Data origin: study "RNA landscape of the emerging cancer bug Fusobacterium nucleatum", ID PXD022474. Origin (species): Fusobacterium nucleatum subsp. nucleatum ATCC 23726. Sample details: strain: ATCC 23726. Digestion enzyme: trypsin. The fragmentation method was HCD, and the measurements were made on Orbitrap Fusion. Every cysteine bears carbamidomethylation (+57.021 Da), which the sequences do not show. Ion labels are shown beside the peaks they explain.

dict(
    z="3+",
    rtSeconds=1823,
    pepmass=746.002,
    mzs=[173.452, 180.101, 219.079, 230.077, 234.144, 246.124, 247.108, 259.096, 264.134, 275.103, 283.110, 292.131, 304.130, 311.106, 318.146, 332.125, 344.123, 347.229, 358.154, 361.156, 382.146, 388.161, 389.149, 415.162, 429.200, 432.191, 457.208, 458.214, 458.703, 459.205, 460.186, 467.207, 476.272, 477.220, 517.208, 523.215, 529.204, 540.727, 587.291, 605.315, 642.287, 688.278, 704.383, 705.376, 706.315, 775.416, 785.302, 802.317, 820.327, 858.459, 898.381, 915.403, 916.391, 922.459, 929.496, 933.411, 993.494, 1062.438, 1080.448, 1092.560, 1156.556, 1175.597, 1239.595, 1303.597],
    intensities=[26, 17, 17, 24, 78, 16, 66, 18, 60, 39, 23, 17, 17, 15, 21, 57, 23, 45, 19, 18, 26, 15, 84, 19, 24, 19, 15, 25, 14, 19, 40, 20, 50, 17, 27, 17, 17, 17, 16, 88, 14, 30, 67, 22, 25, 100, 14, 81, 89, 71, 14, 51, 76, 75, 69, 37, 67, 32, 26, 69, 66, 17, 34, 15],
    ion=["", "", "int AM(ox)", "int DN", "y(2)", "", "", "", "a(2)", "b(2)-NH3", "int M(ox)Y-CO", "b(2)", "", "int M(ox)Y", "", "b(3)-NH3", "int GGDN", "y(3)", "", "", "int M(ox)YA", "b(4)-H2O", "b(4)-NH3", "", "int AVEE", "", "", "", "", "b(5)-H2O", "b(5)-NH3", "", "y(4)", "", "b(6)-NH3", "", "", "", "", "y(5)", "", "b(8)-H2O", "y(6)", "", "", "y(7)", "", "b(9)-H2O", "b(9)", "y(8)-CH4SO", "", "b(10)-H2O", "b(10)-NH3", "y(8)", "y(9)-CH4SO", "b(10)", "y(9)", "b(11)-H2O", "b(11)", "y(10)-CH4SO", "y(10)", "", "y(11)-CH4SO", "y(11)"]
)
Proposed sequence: QYGGAGGDNLM(ox)YAM(ox)AVEELSK, probability 99%
Mods: oxidation on M11 and oxidation on M14
Molecular formula: C94H146N24O35S2
Bonds covered: 12 of 20
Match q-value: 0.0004
Protein: Acyl-CoA dehydrogenase, C-terminal domain protein (bcd2, D5RDU9)